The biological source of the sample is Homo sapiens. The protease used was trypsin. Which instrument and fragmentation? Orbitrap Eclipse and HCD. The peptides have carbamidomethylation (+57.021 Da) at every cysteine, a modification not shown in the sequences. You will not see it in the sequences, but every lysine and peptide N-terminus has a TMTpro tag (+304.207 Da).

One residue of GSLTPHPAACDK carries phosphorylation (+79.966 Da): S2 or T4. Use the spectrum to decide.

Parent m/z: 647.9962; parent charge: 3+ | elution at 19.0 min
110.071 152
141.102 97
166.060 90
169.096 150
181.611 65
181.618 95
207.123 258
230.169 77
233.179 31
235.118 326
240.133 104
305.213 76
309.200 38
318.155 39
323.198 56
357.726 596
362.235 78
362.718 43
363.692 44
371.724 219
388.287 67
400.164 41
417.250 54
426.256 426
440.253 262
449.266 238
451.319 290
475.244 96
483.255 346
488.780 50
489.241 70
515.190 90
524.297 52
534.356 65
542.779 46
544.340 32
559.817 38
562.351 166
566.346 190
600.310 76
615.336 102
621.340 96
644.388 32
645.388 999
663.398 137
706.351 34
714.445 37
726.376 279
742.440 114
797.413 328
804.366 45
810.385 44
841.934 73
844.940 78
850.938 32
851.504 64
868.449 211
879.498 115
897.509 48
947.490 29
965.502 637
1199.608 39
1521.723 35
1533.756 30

T4 carries the modification: GSLT(ph)PHPAACDK. b2 at 449.266 and b3 at 562.351 can be matched with the modification on T4, but not with it on S2.

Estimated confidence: 99%
Matched peaks: 110.071: imm. H, 141.102: internal-PA-CO, 169.096: internal-PA, 207.123: internal-PH-CO, 235.118: internal-PH, 240.133: internal-PAA, 305.213: cleaved tag, 362.235: b1, 363.692: y3^2+, 400.164: internal-PAAC, 440.253: b6-H3PO4^2+, 449.266: b2, 451.319: y1, 483.255: y6^2+, 488.780: b7-H3PO4^2+, 489.241: b6^2+, 515.190: internal-PAACD, 524.297: b8-H3PO4^2+, 534.356: a3, 542.779: y7-H2O^2+, 544.340: b3-H2O, 559.817: b9-H3PO4^2+, 562.351: b3, 566.346: y2, 600.310: y8^2+, 615.336: precursor-H3PO4^3+, 645.388: b4-H3PO4, 726.376: y3, 742.440: b5-H3PO4, 797.413: y4, 868.449: y5, 879.498: b6-H3PO4, 947.490: y6-H2O, 965.502: y6, 1199.608: y8